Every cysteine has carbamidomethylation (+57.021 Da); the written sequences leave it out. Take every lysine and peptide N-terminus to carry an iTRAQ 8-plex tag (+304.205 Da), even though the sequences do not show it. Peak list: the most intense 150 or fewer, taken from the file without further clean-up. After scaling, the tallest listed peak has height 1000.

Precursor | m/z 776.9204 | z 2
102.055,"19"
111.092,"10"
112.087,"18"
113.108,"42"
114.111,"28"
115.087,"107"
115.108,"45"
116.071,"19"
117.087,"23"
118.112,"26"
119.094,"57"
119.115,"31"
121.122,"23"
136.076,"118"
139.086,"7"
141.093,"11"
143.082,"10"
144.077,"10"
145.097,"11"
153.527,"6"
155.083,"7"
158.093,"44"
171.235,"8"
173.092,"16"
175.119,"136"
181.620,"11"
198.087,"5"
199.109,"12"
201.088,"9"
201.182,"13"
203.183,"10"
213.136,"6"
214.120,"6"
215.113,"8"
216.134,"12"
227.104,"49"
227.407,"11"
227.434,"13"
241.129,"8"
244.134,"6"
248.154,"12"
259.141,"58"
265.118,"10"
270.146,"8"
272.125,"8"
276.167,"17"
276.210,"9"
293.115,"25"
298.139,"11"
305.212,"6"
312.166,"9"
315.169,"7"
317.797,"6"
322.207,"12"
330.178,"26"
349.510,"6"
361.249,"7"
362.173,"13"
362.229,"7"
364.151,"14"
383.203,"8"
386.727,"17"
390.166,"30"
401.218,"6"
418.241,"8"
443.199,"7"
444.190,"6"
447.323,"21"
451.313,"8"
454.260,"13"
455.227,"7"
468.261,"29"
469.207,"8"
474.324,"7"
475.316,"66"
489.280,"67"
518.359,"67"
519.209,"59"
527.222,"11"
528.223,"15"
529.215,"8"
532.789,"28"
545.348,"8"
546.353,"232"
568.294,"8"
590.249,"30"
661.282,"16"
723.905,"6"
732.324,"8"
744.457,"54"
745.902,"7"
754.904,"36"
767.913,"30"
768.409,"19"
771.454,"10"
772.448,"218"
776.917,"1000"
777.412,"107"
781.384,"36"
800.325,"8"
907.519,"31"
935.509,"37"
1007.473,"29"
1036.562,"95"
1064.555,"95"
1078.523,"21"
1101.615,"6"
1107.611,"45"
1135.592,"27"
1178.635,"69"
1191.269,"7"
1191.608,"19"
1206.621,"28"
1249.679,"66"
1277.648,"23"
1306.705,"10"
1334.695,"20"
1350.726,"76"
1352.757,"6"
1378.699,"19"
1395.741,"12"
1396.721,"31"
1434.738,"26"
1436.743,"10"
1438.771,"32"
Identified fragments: none
Proposed peptide: unidentified
Observed mass: 1551.826 Da

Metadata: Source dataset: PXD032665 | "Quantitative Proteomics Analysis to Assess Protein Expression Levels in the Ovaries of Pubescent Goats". The sample material stems from Capra hircus. Conditions of this sample: strain: Anhui white goat; material: ovary; itraq mix: prepubertal and pubertal ovaries. Cleavage enzyme: trypsin. MS instrument: Q Exactive HF.